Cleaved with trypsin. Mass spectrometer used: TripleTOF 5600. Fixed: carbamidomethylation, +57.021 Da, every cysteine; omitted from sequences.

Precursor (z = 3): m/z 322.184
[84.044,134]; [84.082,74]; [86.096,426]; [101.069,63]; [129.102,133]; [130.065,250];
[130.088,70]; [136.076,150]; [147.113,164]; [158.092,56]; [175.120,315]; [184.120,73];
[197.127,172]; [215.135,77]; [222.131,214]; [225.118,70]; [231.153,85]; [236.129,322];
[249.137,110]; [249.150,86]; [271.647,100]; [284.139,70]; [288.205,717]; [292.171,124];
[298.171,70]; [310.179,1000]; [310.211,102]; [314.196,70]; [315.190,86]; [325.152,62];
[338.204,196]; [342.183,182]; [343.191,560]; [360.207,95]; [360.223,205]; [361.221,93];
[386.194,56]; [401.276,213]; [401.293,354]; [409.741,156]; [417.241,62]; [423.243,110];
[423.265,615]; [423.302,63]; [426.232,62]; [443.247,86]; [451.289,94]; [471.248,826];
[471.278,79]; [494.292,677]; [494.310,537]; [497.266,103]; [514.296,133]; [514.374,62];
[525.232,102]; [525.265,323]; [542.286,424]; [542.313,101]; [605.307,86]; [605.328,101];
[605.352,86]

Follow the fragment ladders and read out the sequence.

Precursor m/z 322.184, charge 3+, neutral mass 963.530 Da.

The y ladder begins at 19.018 (water plus a proton) and is read from the C-terminus:
y1 147.113: +128.095 = K
y2 310.179: +163.066 = Y
y3 423.265: +113.086 = L/I
y4 494.292: +71.027 = A
The whole peptide (MH+) lies 470.25 above the last y ion, matching residues left unassigned

Starting from a proton (1.007), the b series reads from the N-terminus:
b2 343.191: +342.184 = a gap consistent with R + W
b3 471.248: +128.057 = Q
b4 542.286: +71.038 = A
Step from the last b ion to MH+ less water: 404.24 = residues left unassigned

Result: {342.184}QALYK, incomplete where a mass is shown. Any L could be I.

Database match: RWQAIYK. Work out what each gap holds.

342.184 = RW (calculated 342.180)
Peptide mass: 963.529 Da (calculated).

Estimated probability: 0.98
Peak labels: immonium Q-NH3 at 84.044, immonium K-NH3 at 84.082, immonium L/I at 86.096, y1-H2O at 129.102, y1-NH3 at 130.088, immonium Y at 136.076, y1 at 147.113, b3²⁺ at 236.129, b4²⁺ at 271.647, y2 at 310.179, a2 at 315.190, b2 at 343.191, y3 at 423.265, a3 at 443.247, b3 at 471.248, y4 at 494.292, a4 at 514.296, b4-NH3 at 525.265, b4 at 542.286, y5-NH3 at 605.328